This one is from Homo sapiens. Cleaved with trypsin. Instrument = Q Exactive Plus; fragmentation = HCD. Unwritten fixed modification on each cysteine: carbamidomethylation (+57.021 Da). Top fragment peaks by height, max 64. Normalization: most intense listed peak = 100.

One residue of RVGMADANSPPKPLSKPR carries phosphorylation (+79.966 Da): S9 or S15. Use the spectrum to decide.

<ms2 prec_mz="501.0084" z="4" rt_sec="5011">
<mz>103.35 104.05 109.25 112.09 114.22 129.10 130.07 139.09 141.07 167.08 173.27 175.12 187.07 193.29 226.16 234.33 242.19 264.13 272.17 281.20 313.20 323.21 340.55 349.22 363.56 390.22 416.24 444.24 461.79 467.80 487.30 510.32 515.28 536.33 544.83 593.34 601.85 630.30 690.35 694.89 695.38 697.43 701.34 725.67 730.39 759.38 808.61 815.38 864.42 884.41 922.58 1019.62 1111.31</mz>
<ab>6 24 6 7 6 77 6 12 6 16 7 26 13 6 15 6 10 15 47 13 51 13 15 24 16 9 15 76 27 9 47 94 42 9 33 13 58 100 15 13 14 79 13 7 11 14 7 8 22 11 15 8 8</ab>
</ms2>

The modification lies on S9, hence RVGMADANS[+79.9663]PPKPLSKPR. Take y4 at 487.30, y9 2+ at 510.32 and y6 at 697.43: this evidence fits S9 and not S15.

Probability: 99%
Peak assignments:
Imm-M: 104.05
Imm-R-NH3: 112.09
y1: 175.12
internal AD: 187.07
internal PK: 226.16
y2: 272.17
b3: 313.20
internal PPK: 323.21
y9 3+: 340.55
y6 2+: 349.22
a4: 416.24
b4: 444.24
y8 2+: 461.79
y4: 487.30
y9 2+: 510.32
b5: 515.28
y10-H3PO4 2+: 544.83
y11-H3PO4 2+: 601.85
b6: 630.30
y13-H3PO4 2+: 694.89
y13-H3PO4 2+ 13C: 695.38
y6: 697.43
b7: 701.34
y14-H3PO4 2+: 730.39
b8: 815.38
y16-H2O 2+: 864.42
b9-H3PO4: 884.41
y8: 922.58
y9: 1019.62